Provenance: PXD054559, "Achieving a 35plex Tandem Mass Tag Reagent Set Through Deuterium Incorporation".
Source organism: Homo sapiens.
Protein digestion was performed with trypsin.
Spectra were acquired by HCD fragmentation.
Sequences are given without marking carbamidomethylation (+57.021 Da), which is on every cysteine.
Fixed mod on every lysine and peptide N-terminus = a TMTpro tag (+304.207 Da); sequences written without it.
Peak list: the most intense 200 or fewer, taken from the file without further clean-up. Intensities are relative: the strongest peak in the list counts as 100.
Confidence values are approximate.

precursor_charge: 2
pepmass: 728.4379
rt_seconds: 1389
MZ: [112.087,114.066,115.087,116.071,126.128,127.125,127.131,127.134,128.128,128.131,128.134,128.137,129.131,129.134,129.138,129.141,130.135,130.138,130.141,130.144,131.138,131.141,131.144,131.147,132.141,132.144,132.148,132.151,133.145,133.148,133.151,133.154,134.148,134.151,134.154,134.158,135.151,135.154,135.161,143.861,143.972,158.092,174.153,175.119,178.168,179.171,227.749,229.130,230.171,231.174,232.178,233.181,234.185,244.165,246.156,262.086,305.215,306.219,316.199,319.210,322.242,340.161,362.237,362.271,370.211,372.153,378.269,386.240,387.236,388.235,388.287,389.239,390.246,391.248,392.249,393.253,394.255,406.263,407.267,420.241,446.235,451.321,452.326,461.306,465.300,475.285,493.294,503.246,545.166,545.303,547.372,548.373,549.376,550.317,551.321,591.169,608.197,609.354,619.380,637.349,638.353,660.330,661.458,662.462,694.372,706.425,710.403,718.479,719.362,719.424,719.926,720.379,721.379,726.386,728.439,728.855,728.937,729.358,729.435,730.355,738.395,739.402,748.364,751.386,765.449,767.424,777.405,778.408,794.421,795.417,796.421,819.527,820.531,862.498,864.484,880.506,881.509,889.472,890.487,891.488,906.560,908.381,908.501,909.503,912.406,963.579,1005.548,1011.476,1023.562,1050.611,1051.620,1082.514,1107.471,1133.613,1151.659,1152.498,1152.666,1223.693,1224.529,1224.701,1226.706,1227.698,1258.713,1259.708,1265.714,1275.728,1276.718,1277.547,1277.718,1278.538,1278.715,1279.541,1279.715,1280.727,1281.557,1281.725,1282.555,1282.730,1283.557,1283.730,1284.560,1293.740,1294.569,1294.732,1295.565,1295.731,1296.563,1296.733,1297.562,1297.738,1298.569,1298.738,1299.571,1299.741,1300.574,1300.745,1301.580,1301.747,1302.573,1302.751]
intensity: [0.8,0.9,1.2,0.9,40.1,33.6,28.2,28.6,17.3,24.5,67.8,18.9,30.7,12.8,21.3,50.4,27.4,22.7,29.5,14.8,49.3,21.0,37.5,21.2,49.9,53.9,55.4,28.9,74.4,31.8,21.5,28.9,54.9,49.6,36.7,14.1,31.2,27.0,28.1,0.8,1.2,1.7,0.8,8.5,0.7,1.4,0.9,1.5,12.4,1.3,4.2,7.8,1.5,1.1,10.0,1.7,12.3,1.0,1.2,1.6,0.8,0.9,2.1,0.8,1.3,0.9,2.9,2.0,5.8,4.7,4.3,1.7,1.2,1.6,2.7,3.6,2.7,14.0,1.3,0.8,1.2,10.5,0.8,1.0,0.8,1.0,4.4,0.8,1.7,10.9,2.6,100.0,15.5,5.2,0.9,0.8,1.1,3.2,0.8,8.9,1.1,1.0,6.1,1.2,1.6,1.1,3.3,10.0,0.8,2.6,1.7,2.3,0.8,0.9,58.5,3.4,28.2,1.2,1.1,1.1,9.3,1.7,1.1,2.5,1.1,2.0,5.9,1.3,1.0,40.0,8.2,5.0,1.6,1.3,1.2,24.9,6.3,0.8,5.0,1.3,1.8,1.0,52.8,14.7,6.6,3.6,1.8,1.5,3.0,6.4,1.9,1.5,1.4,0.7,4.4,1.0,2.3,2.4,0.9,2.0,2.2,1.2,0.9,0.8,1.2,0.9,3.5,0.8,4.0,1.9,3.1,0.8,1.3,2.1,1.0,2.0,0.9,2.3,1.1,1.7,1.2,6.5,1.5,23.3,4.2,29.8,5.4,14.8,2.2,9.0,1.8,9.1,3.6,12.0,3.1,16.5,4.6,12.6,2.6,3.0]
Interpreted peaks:
451.321	y1 +K
548.373	y2 +P
661.458	y3 +L
718.479	y4 +G
819.527	y5 +T
906.560	y6 +S
963.579	y7 +G
1050.611	y8 +S
406.263	b1 +T
493.294	b2 +S
550.317	b3 +G
637.349	b4 +S
738.395	b5 +T
795.417	b6 +G
908.501	b7 +L
1005.548	b8 +P
475.285	b2-H2O
720.379	b5-H2O
777.405	b6-H2O
890.487	b7-H2O
378.269	a1
465.300	a2
609.354	a4
710.403	a5
767.424	a6
880.506	a7
728.439	precursor^2+
305.215	cleaved tag
126.128	tag reporter
127.125	tag reporter
127.131	tag reporter
127.134	tag reporter
128.128	tag reporter
128.131	tag reporter
128.134	tag reporter
128.137	tag reporter
129.131	tag reporter
129.134	tag reporter
129.138	tag reporter
129.141	tag reporter
130.135	tag reporter
130.138	tag reporter
130.141	tag reporter
130.144	tag reporter
131.138	tag reporter
131.141	tag reporter
131.144	tag reporter
131.147	tag reporter
132.141	tag reporter
132.144	tag reporter
132.148	tag reporter
132.151	tag reporter
133.145	tag reporter
133.148	tag reporter
133.151	tag reporter
133.154	tag reporter
134.148	tag reporter
134.151	tag reporter
134.154	tag reporter
134.158	tag reporter
135.151	tag reporter
135.154	tag reporter
135.161	tag reporter
306.219	cleaved tag isotope
407.267	b1 isotope
452.326	y1 isotope
549.376	y2 isotope
551.321	b3 isotope
638.353	b4 isotope
662.462	y3 isotope
721.379	b5-H2O isotope
728.937	precursor^2+ isotope
729.435	precursor^2+ 2nd isotope
739.402	b5 isotope
778.408	b6-H2O isotope
796.421	b6 isotope
820.531	y5 isotope
881.509	a7 isotope
891.488	b7-H2O isotope
909.503	b7 isotope
1051.620	y8 isotope
Rank 1: TSGSTGLPK
Certainty: 99%
Modified residues: only the fixed ones
Elemental formula: C51[13C]14H112N12[15N]4O20
Mass error: +1.6 ppm
Bonds covered: 8 of 8
Taxon: Homo sapiens
Precursor neutral mass: 1454.861 Da
Peptide ends: one end was not made by the enzyme
Order taken from the database: none